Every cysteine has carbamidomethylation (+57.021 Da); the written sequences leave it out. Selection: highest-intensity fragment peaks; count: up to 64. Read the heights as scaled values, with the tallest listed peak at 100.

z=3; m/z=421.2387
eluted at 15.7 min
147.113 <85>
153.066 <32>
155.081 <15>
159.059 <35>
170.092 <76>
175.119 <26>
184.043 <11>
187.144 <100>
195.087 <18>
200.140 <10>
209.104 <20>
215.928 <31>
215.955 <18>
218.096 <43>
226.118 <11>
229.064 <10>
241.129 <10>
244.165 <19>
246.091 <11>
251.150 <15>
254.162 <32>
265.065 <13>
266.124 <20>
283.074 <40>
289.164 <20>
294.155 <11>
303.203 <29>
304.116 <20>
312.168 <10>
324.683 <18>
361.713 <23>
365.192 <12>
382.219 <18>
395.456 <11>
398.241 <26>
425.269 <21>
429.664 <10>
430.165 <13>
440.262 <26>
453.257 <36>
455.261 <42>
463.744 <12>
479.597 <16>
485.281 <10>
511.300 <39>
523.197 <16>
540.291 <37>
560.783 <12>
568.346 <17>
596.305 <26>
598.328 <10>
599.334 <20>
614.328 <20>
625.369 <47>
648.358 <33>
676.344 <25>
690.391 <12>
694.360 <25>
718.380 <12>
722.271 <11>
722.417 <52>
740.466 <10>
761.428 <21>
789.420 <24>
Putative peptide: RPQASPGLGPGPK
Match confidence: 99%
Calculated monoisotopic mass: 1260.6939 Da
Mass error: +0.3 ppm
Explained intensity: 32%
Cleavages seen: 10 of 12
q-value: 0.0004
Observed mass: 1260.694 Da
Termini: one end was not made by the enzyme
Fragment matches: {"y1": 147.11, "y2": 244.17, "b2": 254.16, "y8²⁺": 361.71, "b3-NH3": 365.19, "b3": 382.22, "y4": 398.24, "b4": 453.26, "y5": 455.26, "b5": 540.29, "y6": 568.35, "y7": 625.37, "b7-H2O": 676.34, "b7": 694.36, "y8": 722.42}

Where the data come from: The sample comes from Bos taurus. Experimental condition: material: anterior pituitary; time: 21 weeks of age. For digestion, trypsin was used. Which instrument and fragmentation? Q Exactive HF and HCD.